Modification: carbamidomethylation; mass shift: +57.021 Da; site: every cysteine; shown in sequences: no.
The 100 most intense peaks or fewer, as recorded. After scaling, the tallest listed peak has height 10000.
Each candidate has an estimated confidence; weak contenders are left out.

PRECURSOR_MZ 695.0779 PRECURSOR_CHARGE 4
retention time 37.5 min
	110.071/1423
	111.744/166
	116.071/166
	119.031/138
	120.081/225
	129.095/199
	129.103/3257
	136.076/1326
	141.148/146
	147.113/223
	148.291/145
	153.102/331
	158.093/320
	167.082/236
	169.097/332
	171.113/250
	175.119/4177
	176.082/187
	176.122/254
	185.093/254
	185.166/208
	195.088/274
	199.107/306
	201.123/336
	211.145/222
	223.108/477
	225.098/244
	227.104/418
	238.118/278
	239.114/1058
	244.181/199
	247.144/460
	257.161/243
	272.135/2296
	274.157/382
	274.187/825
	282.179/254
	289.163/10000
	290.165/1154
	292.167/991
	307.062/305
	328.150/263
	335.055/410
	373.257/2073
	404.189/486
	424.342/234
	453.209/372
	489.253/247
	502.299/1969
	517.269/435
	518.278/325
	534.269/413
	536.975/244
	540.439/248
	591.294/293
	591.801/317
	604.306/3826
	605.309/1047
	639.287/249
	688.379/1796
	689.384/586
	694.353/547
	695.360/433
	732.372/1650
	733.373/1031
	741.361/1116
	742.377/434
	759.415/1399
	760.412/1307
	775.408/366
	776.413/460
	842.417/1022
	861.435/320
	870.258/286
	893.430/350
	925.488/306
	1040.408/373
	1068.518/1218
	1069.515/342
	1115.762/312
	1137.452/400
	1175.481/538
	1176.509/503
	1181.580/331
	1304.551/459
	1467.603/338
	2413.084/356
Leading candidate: [Carbamyl]-VVLSCKSSCSLGCDLPETHSLDNR
How sure: fairly confident, 90%
Modified residues: carbamylation on the N-terminus | Calculated mass: 2776.2578 Da | Precursor error: +8.9 ppm | Bonds covered: 9 of 23 | From protein: Interferon alpha-1/13 (IFNA1, P01562) | Protein positions: 12-35 | Neutral mass: 2776.282 Da | Order taken from the database: V1-D14, P16-E17
Fragment matches: 175.119 y_1; 289.163 y_2; 404.189 y_3; 517.269 y_4; 604.306 y_5; 741.361 y_6; 842.417 y_7; 1068.518 y_9; 1181.580 y_10; 591.294 y_10²⁺; 158.093 y_1-NH3; 272.135 y_2-NH3; 171.113 internal LG; 199.107 internal PE-CO; 201.123 internal LS; 211.145 internal LP; 225.098 internal HS; 227.104 internal PE; 239.114 internal TH; 328.150 internal PET; 453.209 internal HSLD; 489.253 internal LSCK; 110.071 imm. H; 176.122 y_1 isotope; 290.165 y_2 isotope; 605.309 y_5 isotope; 1069.515 y_9 isotope

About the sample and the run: The sample derives from Homo sapiens. The data were collected using HCD fragmentation.